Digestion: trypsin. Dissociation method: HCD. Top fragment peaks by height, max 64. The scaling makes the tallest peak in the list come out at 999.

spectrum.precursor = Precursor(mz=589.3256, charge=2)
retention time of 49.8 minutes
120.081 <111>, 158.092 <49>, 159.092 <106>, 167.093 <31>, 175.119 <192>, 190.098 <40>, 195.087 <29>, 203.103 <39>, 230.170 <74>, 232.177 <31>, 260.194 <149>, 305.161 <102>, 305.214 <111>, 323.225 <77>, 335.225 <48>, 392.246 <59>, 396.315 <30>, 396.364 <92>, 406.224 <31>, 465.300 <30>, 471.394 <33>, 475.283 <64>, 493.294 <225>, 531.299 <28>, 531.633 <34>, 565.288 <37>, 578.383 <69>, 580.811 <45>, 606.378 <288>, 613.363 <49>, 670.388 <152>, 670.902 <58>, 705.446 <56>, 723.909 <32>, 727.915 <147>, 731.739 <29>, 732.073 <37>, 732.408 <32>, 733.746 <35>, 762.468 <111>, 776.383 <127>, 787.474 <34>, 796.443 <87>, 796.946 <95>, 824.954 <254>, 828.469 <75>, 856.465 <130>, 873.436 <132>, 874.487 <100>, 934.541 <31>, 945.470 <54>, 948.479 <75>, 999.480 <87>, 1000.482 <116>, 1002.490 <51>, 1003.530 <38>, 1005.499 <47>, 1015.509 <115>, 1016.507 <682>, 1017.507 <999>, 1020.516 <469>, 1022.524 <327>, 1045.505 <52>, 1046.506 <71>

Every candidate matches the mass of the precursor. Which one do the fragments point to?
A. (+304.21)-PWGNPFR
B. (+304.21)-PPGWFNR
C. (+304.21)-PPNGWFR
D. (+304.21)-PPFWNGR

C, namely (+304.21)-PPNGWFR. The b and y ion matches total 4 for A, 3 for B, 7 for C and 3 for D.

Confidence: 95%
Ions assigned: imm. F = 120.08, y(1)-NH3 = 158.09, imm. W = 159.09, y(1) = 175.12, y(2)-NH3 = 305.16, cleaved tag = 305.21, y(4) = 565.29, parent-NH3++ = 580.81, b(3) = 613.36, b(4) = 670.39, y(6) = 776.38, a(5) = 828.47, b(5) = 856.47, b(6) = 1003.53